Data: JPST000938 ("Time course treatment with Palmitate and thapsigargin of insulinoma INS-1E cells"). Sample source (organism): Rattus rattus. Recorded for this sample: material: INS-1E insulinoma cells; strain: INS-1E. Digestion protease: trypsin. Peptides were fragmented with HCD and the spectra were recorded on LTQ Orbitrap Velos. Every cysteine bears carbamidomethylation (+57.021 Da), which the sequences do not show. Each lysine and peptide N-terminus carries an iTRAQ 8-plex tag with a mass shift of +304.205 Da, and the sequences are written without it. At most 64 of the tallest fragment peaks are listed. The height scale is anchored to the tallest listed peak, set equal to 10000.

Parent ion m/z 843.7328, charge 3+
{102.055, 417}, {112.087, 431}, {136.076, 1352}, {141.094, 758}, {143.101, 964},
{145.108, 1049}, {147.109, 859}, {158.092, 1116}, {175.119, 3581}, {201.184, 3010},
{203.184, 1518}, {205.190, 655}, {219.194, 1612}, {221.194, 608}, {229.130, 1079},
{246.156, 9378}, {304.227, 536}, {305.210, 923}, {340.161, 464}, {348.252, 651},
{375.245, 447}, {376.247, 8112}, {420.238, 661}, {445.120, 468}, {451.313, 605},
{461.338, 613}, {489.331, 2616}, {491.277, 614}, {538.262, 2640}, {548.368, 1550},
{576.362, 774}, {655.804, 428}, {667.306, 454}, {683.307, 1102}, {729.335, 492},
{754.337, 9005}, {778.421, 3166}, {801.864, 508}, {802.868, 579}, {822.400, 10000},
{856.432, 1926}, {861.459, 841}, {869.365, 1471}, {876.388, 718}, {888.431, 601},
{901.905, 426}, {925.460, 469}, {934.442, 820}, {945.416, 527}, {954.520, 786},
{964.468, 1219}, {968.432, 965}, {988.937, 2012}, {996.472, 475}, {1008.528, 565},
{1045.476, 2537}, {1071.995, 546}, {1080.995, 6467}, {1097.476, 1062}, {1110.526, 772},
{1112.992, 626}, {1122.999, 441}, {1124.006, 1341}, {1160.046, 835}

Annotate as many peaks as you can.
102.055 (Imm-E) | 112.087 (Imm-R-17) | 136.076 (Imm-Y) | 158.092 (y1-17) | 175.119 (y1) | 229.130 (y2-17) | 246.156 (y2) | 305.210 (tag ion) | 348.252 (a1) | 376.247 (b1) | 461.338 (a2) | 489.331 (b2) | 538.262 (y4) | 548.368 (a3) | 576.362 (b3) | 655.804 (y11(2+)) | 667.306 (y5) | 729.335 (y12(2+)) | 754.337 (y6) | 778.421 (b5) | 802.868 (y13(2+)) | 822.400 (b12-17(2+)) | 861.459 (b6-64) | 869.365 (y7) | 876.388 (y14(2+)) | 888.431 (b13(2+)) | 925.460 (b6) | 968.432 (y8) | 996.472 (b15(2+)) | 1008.528 (b7-64) | 1097.476 (y9)

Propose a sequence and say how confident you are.
AISSDM[+15.9949]FFGREVDSEYEAR (confidence 99%)

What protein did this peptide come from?
ADP-ribosylation factor GTPase-activating protein 2 (Arfgap2, Q3MID3, Rattus norvegicus), residues 429 to 447; it is shared, with other genes numbering 1.